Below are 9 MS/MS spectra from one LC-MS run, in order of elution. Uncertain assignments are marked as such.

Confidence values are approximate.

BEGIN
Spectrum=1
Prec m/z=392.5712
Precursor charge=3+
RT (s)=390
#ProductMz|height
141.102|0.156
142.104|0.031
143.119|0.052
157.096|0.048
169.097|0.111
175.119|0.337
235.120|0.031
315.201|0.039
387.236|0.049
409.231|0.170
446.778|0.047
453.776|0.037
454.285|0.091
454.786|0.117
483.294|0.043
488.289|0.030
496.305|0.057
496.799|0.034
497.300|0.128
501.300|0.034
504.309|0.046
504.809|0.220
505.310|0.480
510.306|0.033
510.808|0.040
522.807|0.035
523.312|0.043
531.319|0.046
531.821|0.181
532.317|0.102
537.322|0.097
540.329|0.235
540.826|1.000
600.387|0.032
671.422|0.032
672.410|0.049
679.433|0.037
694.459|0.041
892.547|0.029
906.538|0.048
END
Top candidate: PSIGGVKKPHR [uncertain]
Matched peaks: a2 157.096 | y1 175.119 | y3 409.231 | y9(2+) 496.305 | b10(2+) 501.300 | y10-NH3(2+) 531.319 | y4 537.322

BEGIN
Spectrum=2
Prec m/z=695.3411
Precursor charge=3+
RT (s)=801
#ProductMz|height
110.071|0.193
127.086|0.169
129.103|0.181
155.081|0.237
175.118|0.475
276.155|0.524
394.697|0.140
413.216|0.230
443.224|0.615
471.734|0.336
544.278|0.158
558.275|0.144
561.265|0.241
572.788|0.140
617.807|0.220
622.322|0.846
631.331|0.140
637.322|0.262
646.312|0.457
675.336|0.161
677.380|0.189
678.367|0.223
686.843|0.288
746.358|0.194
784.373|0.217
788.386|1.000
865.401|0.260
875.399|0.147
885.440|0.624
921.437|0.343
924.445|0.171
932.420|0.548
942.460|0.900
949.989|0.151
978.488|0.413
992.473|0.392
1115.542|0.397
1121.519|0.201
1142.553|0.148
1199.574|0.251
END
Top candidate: GEP(+15.99)GPHGVQGPIGPP(+15.99)GEEGKR [outside chance]
Matched peaks: H immonium 110.071 | int(GP-CO) 127.086 | int(GP) 155.081 | y1 175.118 | y7(2+) 394.697 | y8(2+) 443.224 | y9(2+) 471.734 | y6 675.336 | y7 788.386 | b9 875.399 | y8 885.440 | y9-H2O 924.445 | b10 932.420 | y9 942.460 | b12 1142.553 | b13 1199.574

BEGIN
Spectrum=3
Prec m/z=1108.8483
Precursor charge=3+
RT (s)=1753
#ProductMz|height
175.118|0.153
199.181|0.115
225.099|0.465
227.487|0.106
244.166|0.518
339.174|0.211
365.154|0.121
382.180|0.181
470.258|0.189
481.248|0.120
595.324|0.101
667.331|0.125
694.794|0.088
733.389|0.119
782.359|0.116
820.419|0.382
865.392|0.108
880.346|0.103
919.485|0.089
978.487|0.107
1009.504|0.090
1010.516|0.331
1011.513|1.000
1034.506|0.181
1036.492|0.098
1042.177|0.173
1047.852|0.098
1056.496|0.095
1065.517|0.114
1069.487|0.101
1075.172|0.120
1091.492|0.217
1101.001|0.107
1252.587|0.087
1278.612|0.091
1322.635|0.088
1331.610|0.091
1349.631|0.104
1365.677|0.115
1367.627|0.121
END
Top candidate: LLEGEDAHLSSSQFSSGSQSSRDVSSSR(+0.98)QVR [favoured]; or LLEGEDAHLSSSQFSSGSQSSRDVSSSRQ(+0.98)VR [outside chance]
These differ only in where the modification sits.
Source protein: Keratin, type I cytoskeletal 14 (KRT14, P05785)
Matched peaks, assuming the first: y1 175.118 | a2 199.181 | y6 733.389 | y7 820.419 | b8 865.392 | y8 919.485 | b9 978.487 | y9 1034.506 | b10 1065.517 | b26-NH3(2+) 1331.610 | b13-H2O 1349.631 | b13 1367.627

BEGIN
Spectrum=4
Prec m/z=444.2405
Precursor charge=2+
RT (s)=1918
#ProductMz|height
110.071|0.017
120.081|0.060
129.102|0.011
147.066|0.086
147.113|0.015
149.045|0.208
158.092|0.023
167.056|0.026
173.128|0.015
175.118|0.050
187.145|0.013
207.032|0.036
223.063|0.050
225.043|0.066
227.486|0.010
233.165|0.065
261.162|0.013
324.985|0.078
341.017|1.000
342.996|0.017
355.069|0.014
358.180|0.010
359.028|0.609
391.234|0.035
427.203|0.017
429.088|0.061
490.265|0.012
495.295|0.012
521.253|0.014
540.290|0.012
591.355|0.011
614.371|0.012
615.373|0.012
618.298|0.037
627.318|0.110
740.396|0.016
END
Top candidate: FISIHDR [probable]
Source protein: Malic enzyme (ME1, B8Y898)
Order not fixed by the main ion series: H5-D6
Matched peaks: H immonium 110.071 | F immonium 120.081 | y1-NH3 158.092 | y1 175.118 | a2 233.165 | b2 261.162 | y3 427.203 | y4 540.290 | y5 627.318 | y6 740.396

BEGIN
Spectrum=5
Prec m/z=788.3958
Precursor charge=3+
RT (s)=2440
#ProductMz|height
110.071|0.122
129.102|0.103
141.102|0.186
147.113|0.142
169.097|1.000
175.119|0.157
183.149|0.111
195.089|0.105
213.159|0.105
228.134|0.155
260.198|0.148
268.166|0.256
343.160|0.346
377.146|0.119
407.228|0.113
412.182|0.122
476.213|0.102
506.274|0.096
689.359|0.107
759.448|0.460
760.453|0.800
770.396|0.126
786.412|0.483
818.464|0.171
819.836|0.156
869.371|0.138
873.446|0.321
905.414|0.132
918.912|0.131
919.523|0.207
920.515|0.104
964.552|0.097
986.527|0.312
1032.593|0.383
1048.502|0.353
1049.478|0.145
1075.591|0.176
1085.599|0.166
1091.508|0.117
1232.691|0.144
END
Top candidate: PAVPLC(+57.02)WSEGHFTHGNDVVLK [probable]
Source protein: V-set and immunoglobulin domain containing 8 (VSIG8, A0AAA9T246)
Order not fixed by the main ion series: P1-A2, P4-V19
Matched peaks: H immonium 110.071 | y1-H2O 129.102 | a2 141.102 | y1 147.113 | b2 169.097 | y2 260.198 | b3 268.166 | y18(2+) 1048.502

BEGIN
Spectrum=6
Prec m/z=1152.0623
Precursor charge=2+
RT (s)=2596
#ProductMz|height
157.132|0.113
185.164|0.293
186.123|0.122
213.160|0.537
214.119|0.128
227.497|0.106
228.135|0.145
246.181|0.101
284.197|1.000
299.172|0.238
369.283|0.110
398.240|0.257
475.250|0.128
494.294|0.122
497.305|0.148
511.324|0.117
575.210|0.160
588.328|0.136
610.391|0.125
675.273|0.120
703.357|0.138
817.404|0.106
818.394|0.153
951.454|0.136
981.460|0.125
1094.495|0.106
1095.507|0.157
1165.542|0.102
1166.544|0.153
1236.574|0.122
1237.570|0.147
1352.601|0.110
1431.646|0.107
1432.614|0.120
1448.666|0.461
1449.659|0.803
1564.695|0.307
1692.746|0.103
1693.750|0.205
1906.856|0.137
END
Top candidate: VIAINVEDPDAANYN(+0.98)DINDVK [probable]
Source protein: Inorganic pyrophosphatase (PPA1, P37980)
Order not fixed by the main ion series: V1-I2, N18-D19, V20-K21
Matched peaks: a2 185.164 | int(NV-CO) 186.123 | b2 213.160 | int(NV) 214.119 | int(IN) 228.135 | y2 246.181 | b3 284.197 | int(AIN) 299.172 | int(AINV) 398.240 | y4 475.250 | b5-NH3 494.294 | b5 511.324 | y5 588.328 | b6 610.391 | y6 703.357 | y7 818.394 | y8 981.460 | y9 1095.507 | y10 1166.544 | y11 1237.570 | y12 1352.601 | y13-H2O 1431.646 | y13-NH3 1432.614 | y13 1449.659 | y14 1564.695 | y15 1693.750 | y17 1906.856

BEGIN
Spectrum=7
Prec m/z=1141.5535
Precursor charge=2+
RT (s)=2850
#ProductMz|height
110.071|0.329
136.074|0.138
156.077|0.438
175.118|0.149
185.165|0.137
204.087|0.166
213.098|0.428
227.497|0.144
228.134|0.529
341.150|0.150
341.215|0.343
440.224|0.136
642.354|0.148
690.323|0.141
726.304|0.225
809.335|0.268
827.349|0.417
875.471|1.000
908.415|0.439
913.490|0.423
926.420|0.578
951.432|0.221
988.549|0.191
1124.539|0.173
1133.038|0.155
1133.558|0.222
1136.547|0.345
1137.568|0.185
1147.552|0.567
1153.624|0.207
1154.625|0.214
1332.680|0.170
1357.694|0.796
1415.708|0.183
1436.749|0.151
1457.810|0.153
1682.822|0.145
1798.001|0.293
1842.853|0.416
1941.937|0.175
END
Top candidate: unassigned

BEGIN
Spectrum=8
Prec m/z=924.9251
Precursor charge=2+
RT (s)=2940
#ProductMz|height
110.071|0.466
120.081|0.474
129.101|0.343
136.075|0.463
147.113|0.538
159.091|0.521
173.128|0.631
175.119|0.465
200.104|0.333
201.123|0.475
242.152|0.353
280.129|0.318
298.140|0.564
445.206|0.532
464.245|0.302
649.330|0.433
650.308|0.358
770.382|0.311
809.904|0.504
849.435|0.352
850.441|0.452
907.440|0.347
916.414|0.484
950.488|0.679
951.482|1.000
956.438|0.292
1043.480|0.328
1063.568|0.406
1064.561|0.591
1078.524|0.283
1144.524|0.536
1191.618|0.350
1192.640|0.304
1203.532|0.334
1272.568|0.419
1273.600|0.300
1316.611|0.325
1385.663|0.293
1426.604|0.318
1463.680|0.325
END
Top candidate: QAWFIENEEQEYIK + a sodium ion in place of a proton (+21.982 Da) (site open) [uncertain]
Matched peaks: F immonium 120.081 | Y immonium 136.075 | y1 147.113 | W immonium 159.091 | b2 200.104 | y10-NH3(2+) 650.308 | precursor-NH3(2+) 916.414 | y9 1203.532 | y10 1316.611 | b11 1426.604 | y11 1463.680

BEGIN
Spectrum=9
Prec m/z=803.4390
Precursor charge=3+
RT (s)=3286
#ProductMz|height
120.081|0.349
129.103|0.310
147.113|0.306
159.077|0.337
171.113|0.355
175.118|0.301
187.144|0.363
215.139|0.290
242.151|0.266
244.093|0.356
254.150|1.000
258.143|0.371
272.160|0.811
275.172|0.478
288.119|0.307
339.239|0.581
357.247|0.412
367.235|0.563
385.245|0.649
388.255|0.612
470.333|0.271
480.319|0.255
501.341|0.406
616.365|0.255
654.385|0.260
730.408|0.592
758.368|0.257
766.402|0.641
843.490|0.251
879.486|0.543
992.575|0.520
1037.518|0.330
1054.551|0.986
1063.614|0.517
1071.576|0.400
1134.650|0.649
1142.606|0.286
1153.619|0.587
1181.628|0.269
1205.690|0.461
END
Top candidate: IGTIISSLNENLVNN(-17.03)LNDILQK [outside chance]; or IGTIISSLNENLVN(-17.03)NLNDILQK [outside chance]
These differ only in where the modification sits.
Matched peaks, assuming the first: y1-H2O 129.103 | y1 147.113 | int(GT) 159.077 | b2 171.113 | int(TI-CO) 187.144 | int(TI) 215.139 | int(LQ) 242.151 | int(NE) 244.093 | b3-H2O 254.150 | y2-NH3 258.143 | b3 272.160 | y2 275.172 | a4 357.247 | b4-H2O 367.235 | b4 385.245 | y3 388.255 | b5-H2O 480.319 | y4 501.341 | y5 616.365 | b7-H2O 654.385 | y6 730.408 | y7 843.490 | y9-NH3 1037.518 | y9 1054.551 | b11 1142.606 | y10 1153.619

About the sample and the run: Biological source: Bos taurus. The sample: strain: Holstein; material: rumen epithelium. Digest: trypsin. Measured on Q Exactive HF (HCD).